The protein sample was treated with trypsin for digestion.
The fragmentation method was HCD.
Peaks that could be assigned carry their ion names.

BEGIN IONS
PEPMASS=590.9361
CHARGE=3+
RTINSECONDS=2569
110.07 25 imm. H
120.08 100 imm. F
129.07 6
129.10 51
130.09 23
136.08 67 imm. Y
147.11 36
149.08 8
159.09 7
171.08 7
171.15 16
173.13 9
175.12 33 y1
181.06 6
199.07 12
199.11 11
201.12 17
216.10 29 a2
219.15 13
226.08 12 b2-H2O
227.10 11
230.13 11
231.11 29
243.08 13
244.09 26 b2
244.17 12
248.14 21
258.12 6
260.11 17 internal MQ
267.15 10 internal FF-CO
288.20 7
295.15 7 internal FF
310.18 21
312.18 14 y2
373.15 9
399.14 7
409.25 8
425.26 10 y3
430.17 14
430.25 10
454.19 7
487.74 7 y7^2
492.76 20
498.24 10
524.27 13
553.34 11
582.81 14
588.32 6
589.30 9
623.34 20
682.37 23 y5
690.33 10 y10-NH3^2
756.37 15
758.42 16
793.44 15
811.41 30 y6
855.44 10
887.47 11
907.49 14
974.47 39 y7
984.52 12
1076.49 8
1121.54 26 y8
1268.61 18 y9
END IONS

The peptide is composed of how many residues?
A total of 13 residues.

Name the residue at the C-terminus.
R = arginine.

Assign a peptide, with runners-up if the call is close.
NEMQFFYEEQLHR
Estimated probability: 99%
Competing matches: none
Likely also present: QFNGLVDVYK [z=2] - y1 147.11, y2 310.18, y3 409.25, y4 524.27, y5 623.34, y8 907.49